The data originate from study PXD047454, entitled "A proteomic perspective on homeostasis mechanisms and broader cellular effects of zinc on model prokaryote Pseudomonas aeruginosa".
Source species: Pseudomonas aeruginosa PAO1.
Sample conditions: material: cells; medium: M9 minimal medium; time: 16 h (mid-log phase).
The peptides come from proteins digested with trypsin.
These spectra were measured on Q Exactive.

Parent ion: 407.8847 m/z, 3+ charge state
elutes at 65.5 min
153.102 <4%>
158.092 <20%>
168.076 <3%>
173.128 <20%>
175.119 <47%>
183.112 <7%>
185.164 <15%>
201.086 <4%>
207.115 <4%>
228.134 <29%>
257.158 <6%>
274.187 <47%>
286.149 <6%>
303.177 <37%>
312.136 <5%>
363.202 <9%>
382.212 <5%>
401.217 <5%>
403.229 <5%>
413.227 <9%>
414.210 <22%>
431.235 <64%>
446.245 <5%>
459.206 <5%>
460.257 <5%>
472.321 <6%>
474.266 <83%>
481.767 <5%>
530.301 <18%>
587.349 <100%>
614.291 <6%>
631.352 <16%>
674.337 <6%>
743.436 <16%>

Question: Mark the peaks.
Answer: 175.12 [y1 +R] | 303.18 [y3 +GA] | 431.24 [y4 +Q] | 530.30 [y5 +V] | 631.35 [y6 +T] | 363.20 [b3 +SKF] | 460.26 [b4 +P] | 158.09 [y1-NH3] | 286.15 [y3-NH3] | 413.23 [y4-H2O] | 414.21 [y4-NH3] | 674.34 [b6-H2O] | 614.29 [PMTVQG internal]

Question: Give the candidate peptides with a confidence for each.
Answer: SKFPMTVQGAR
Chance of being right: 0.99

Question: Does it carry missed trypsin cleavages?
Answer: It contains 1, located after K2.